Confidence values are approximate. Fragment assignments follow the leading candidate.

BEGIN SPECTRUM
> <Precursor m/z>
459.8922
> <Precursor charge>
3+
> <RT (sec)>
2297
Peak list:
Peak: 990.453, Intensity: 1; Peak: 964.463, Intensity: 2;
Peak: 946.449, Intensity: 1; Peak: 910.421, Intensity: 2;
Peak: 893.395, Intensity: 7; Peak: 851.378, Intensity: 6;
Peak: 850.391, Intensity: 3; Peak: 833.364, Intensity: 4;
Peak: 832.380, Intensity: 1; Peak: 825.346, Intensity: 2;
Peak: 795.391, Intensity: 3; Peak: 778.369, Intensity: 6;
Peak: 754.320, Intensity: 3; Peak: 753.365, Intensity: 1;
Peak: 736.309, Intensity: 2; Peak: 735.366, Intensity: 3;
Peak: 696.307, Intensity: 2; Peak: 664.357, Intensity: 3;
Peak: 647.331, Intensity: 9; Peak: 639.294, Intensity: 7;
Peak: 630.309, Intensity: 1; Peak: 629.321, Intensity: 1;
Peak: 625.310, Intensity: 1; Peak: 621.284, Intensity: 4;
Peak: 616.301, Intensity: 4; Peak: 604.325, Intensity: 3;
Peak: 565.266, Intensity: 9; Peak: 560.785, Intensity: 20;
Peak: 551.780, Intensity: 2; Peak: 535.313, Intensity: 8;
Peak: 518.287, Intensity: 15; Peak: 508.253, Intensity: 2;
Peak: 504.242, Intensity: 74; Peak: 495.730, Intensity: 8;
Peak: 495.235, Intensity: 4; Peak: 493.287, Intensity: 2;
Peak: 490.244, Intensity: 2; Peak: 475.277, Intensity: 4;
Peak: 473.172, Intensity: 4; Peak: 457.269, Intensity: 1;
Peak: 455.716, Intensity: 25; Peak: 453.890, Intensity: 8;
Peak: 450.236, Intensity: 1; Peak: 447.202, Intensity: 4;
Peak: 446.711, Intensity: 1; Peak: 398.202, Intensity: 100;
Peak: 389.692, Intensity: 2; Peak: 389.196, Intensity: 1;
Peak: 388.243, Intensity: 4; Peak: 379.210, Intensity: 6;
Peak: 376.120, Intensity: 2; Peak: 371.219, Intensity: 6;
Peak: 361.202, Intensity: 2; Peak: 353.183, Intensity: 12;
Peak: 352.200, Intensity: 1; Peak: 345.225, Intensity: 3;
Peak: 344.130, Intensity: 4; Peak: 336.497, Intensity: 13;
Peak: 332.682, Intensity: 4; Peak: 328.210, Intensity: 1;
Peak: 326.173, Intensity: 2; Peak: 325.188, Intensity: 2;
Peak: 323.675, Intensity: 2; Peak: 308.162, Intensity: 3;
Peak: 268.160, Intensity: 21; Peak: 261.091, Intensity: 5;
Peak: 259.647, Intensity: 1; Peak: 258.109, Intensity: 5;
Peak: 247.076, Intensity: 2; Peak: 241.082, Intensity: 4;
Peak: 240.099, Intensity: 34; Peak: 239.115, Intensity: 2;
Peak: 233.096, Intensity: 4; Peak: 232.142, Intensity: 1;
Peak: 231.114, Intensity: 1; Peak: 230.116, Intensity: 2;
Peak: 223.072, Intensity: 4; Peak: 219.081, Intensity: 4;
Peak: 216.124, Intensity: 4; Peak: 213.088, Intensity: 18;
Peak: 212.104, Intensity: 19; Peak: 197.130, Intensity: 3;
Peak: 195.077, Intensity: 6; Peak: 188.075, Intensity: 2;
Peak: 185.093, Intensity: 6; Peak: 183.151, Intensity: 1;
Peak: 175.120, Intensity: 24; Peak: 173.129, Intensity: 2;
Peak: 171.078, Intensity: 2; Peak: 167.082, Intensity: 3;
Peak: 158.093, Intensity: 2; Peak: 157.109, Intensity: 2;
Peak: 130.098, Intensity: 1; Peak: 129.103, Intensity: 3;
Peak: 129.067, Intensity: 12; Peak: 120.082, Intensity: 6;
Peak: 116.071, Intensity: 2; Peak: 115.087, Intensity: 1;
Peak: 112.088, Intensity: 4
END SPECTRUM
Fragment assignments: 175.12 is y(1) | 388.24 is y(3) | 535.31 is y(4) | 268.16 is y(4)²⁺ | 664.36 is y(5) | 332.68 is y(5)²⁺ | 795.39 is y(6) | 398.20 is y(6)²⁺ | 910.42 is y(7) | 455.72 is y(7)²⁺ | 504.24 is y(8)²⁺ | 336.50 is y(8)³⁺ | 560.79 is y(9)²⁺ | 625.31 is y(10)²⁺ | 258.11 is b(2) | 157.11 is y(1)-H2O | 158.09 is y(1)-NH3 | 371.22 is y(3)-NH3 | 518.29 is y(4)-NH3 | 259.65 is y(4)-NH3²⁺ | 647.33 is y(5)-NH3 | 323.68 is y(5)-H2O²⁺ | 778.37 is y(6)-NH3 | 389.20 is y(6)-H2O²⁺ | 389.69 is y(6)-NH3²⁺ | 893.40 is y(7)-NH3 | 446.71 is y(7)-H2O²⁺ | 447.20 is y(7)-NH3²⁺ | 990.45 is y(8)-NH3 | 495.24 is y(8)-H2O²⁺ | 495.73 is y(8)-NH3²⁺ | 551.78 is y(9)-H2O²⁺ | 616.30 is y(10)-H2O²⁺ | 240.10 is b(2)-H2O | 241.08 is b(2)-NH3 | 353.18 is b(3)-H2O | 450.24 is b(4)-H2O | 565.27 is b(5)-H2O | 696.31 is b(6)-H2O | 825.35 is b(7)-H2O | 230.12 is a(2) | 453.89 is precursor-H2O³⁺ | 185.09 is int(PD-CO) | 213.09 is int(PD) | 219.08 is int(DM-CO) | 233.10 is int(ME-CO) | 247.08 is int(DM) | 261.09 is int(ME) | 326.17 is int(LPD) | 344.13 is int(PDM) | 361.20 is int(FGR) | 376.12 is int(DME) | 473.17 is int(PDME) | 490.24 is int(EFGR) | 112.09 is immonium R-NH3 | 120.08 is immonium F
Ranked matches:
1. QQ(deam)LPDMEFGRR, fair
2. Q(deam)QLPDMEFGRR, speculative
Protein match: Peptidylprolyl isomerase domain and WD repeat-containing protein 1 (PPWD1, Q96BP3) | Position in protein: 333-343

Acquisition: In terms of species, the sample is from Homo sapiens. The peptides come from proteins digested with trypsin. Fragmentation | HCD.